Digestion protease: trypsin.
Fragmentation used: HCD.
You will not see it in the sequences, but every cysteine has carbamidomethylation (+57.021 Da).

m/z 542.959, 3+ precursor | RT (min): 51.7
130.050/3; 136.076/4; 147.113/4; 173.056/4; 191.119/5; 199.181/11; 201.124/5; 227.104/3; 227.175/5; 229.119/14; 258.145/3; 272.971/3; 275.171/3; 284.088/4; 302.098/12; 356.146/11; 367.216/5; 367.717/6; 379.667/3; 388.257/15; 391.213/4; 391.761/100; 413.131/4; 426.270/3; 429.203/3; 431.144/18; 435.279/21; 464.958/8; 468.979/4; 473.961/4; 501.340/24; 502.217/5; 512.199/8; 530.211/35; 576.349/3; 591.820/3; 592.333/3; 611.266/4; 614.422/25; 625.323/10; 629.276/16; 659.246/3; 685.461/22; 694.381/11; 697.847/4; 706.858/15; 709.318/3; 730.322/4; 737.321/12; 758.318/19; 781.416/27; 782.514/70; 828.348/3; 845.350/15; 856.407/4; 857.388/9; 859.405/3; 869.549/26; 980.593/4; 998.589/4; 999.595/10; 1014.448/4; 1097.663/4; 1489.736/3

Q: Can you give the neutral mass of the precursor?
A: The neutral mass is 1625.855 Da, from (m/z − 1.00728) × 3.

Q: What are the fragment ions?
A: y1 +K 147.113 | y2 +Q 275.171 | y3 +L 388.257 | y4 +L 501.340 | y5 +L 614.422 | y6 +A 685.461 | y7 +P 782.514 | y7²⁺ 391.761 | y8 +S 869.549 | y8²⁺ 435.279 | y9 +E 998.589 | y10 +V 1097.663 | b2 +DG 173.056 | b3 +E 302.098 | b4 +E 431.144 | b5 +V 530.211 | b6 +V 629.276 | b7 +E 758.318 | b8 +S 845.350 | y2-NH3 258.145 | y8-H2O²⁺ 426.270 | b3-H2O 284.088 | b4-H2O 413.131 | b5-H2O 512.199 | b6-H2O 611.266 | a5 502.217 | a7 730.322 | int. LL-CO 199.181 | int. EV-CO 201.124 | int. LL 227.175 | int. EV 229.119

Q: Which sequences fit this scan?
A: DGEEVVESPALLLQK, 0.99